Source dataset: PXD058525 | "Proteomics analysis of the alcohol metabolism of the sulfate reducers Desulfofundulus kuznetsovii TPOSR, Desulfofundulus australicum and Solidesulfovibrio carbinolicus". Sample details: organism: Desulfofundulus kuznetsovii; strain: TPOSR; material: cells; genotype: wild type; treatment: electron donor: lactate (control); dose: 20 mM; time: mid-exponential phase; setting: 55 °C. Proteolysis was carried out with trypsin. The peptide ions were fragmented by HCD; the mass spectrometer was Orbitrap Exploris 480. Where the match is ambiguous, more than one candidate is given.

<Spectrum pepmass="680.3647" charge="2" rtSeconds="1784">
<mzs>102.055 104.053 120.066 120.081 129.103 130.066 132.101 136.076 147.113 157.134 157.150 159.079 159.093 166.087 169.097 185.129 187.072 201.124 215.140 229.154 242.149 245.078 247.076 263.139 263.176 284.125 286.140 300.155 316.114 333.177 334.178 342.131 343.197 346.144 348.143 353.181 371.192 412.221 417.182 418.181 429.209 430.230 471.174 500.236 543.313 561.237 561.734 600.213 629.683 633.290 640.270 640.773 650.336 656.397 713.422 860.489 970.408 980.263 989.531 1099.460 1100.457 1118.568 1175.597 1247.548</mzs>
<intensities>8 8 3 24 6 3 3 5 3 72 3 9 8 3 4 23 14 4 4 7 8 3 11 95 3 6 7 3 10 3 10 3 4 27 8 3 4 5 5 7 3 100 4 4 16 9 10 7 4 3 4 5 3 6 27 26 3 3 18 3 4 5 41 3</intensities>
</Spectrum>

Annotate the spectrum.
y(1)	147.113
y(3)	333.177
y(4)	430.230
y(5)	543.313
y(6)	656.397
y(7)	713.422
y(8)	860.489
y(9)	989.531
y(10)	1118.568
y(11)	1175.597
b(2)	185.129
b(3)	242.149
b(4)	371.192
b(5)	500.236
y(1)-H2O	129.103
y(4)-H2O	412.221
b(4)-H2O	353.181
a(2)	157.134
a(4)	343.197
internal GE	187.072
internal PGE	284.125
internal IGE	300.155
internal GEE	316.114
Imm-E	102.055
Imm-F	120.081

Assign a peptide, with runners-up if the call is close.
AIGEEFGLLPGEK
Confidence in the match: 99%
Runners-up: none close

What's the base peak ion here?
The ion at m/z 430.230 is y(4), corresponding to the last 4 residues (PGEK), charge 1+.

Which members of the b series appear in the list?
b2, b3, b4 and b5.

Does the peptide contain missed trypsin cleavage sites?
The peptide contains none.

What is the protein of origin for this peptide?
NAD(P)-dependent iron-only hydrogenase catalytic subunit (SAMN02745218_01105, A0A1M4XIF2, Desulfofundulus australicus), residues 236 to 248 (other genes whose proteins hold it: 2).